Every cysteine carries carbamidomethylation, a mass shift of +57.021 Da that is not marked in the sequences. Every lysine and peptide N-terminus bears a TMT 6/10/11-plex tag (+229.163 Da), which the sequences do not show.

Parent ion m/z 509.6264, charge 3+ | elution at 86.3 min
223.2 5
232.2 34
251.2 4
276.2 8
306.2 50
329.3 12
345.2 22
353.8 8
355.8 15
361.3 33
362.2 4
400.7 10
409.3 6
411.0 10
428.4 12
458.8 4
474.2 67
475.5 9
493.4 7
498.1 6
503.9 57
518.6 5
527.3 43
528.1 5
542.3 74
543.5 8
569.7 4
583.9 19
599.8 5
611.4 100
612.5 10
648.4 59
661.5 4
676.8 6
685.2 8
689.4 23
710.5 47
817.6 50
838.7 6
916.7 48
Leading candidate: VVNFQVHIEGR
Conf.: 99%
Could also be: none close
Modified residues: only the fixed ones
Theoretical neutral mass: 1525.8568 Da
Mass error: +0.4 ppm
Bonds covered: 9 of 10
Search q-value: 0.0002
From protein: Copii-coated vesicle protein (PAPYR_4655, A0ABQ8UJE8)
Residues: 103-113
Organism: Paratrimastix pyriformis
Peak identities:
ion	m/z
y2	232.2
y5^2	306.2
b1	329.3
y6^2	355.8
y3	361.3
y3+i	362.2
b5^2	409.3
y7-H2O^2	411.0
b2	428.4
b6^2	458.8
y4	474.2
y8^2	493.4
precursor-H2O^3	503.9
b7^2	527.3
b3	542.3
b3+i	543.5
b8^2	583.9
y10^2	599.8
y5	611.4
y5+i	612.5
b9^2	648.4
a4	661.5
b4	689.4
y6	710.5
b5	817.6
y7	838.7
b6	916.7

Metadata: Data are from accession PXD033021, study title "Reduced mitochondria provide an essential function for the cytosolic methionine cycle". The biological material was derived from Paratrimastix pyriformis. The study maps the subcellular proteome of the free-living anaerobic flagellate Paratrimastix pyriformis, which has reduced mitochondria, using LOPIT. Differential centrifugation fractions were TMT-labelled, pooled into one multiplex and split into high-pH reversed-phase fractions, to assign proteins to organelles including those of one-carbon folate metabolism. Recorded for this sample: material: cells; tmt channels: differential centrifugation subcellular fractions (LOPIT). Digestion was done with trypsin. Instrument: Orbitrap Fusion, CID. Fragment masses are of low resolution, good to about 0.5 m/z.